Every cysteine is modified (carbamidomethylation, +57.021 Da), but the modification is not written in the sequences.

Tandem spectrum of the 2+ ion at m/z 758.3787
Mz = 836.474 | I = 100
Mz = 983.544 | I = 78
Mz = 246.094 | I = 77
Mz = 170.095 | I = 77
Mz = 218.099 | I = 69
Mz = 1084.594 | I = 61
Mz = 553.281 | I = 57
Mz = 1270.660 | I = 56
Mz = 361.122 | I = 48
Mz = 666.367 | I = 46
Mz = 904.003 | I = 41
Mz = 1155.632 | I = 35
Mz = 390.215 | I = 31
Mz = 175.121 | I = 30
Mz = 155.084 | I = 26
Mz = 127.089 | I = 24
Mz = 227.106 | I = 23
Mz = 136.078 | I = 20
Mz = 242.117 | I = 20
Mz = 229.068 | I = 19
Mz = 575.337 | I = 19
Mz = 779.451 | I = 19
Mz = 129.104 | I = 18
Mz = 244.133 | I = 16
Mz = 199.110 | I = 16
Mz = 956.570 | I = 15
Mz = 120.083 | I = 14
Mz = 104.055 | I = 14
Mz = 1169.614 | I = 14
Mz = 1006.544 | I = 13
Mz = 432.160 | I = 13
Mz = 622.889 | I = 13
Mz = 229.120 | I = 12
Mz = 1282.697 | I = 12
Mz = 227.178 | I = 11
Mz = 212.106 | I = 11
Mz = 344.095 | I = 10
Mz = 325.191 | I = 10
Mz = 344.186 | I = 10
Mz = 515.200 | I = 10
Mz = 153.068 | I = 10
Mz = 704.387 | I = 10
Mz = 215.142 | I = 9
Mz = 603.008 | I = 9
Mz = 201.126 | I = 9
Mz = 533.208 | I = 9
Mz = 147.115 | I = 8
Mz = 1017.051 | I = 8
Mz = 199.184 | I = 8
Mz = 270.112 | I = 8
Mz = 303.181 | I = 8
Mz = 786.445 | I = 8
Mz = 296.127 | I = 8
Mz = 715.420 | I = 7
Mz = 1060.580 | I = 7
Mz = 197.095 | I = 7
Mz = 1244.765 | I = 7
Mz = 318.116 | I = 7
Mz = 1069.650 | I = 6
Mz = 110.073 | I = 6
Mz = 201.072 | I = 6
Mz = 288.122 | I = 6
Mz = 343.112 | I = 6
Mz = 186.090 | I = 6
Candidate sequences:
- NMDATFGLIYSQR: 0.99
PTMs: none; Formula: C66H102N18O21S; Calculated mass: 1514.7188 Da; Bond coverage: 11 of 12; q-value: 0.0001
Matched peaks:
Mz = 836.474 | I = 100 | ann = y7
Mz = 983.544 | I = 78 | ann = y8
Mz = 246.094 | I = 77 | ann = b2
Mz = 170.095 | I = 77 | ann = ?
Mz = 218.099 | I = 69 | ann = a2
Mz = 1084.594 | I = 61 | ann = y9
Mz = 553.281 | I = 57 | ann = y4
Mz = 1270.660 | I = 56 | ann = y11
Mz = 361.122 | I = 48 | ann = b3
Mz = 666.367 | I = 46 | ann = y5
Mz = 904.003 | I = 41 | ann = ?
Mz = 1155.632 | I = 35 | ann = y10
Mz = 390.215 | I = 31 | ann = y3
Mz = 175.121 | I = 30 | ann = y1
Mz = 155.084 | I = 26 | ann = ?
Mz = 127.089 | I = 24 | ann = ?
Mz = 227.106 | I = 23 | ann = ?
Mz = 136.078 | I = 20 | ann = immonium Y
Mz = 242.117 | I = 20 | ann = ?
Mz = 229.068 | I = 19 | ann = b2-NH3
Mz = 575.337 | I = 19 | ann = ?
Mz = 779.451 | I = 19 | ann = y6
Mz = 129.104 | I = 18 | ann = ?
Mz = 244.133 | I = 16 | ann = ?
Mz = 199.110 | I = 16 | ann = ?
Mz = 956.570 | I = 15 | ann = ?
Mz = 120.083 | I = 14 | ann = immonium F
Mz = 104.055 | I = 14 | ann = immonium M
Mz = 1169.614 | I = 14 | ann = ?
Mz = 1006.544 | I = 13 | ann = ?
Mz = 432.160 | I = 13 | ann = b4
Mz = 622.889 | I = 13 | ann = ?
Mz = 229.120 | I = 12 | ann = ?
Mz = 1282.697 | I = 12 | ann = ?
Mz = 227.178 | I = 11 | ann = LI internal
Mz = 212.106 | I = 11 | ann = ?
Mz = 344.095 | I = 10 | ann = b3-NH3
Mz = 325.191 | I = 10 | ann = ?
Mz = 344.186 | I = 10 | ann = ?
Mz = 515.200 | I = 10 | ann = b5-H2O
Mz = 153.068 | I = 10 | ann = ?
Mz = 704.387 | I = 10 | ann = ?
Mz = 215.142 | I = 9 | ann = ?
Mz = 603.008 | I = 9 | ann = ?
Mz = 201.126 | I = 9 | ann = ?
Mz = 533.208 | I = 9 | ann = b5
Mz = 147.115 | I = 8 | ann = ?
Mz = 1017.051 | I = 8 | ann = ?
Mz = 199.184 | I = 8 | ann = LI-CO internal
Mz = 270.112 | I = 8 | ann = DAT-H2O internal
Mz = 303.181 | I = 8 | ann = y2
Mz = 786.445 | I = 8 | ann = ?
Mz = 296.127 | I = 8 | ann = ?
Mz = 715.420 | I = 7 | ann = ?
Mz = 1060.580 | I = 7 | ann = ?
Mz = 197.095 | I = 7 | ann = ?
Mz = 1244.765 | I = 7 | ann = ?
Mz = 318.116 | I = 7 | ann = MDA internal
Mz = 1069.650 | I = 6 | ann = ?
Mz = 110.073 | I = 6 | ann = ?
Mz = 201.072 | I = 6 | ann = ?
Mz = 288.122 | I = 6 | ann = DAT internal
Mz = 343.112 | I = 6 | ann = b3-H2O
Mz = 186.090 | I = 6 | ann = ?

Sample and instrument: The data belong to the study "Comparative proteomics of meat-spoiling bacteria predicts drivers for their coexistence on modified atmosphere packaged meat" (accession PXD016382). Sample conditions: material: bacterial cells; medium: meat simulation medium; time: exponential growth phase. Proteins were subjected to digestion with trypsin. Instrument: Q Exactive HF-X; fragmentation: HCD.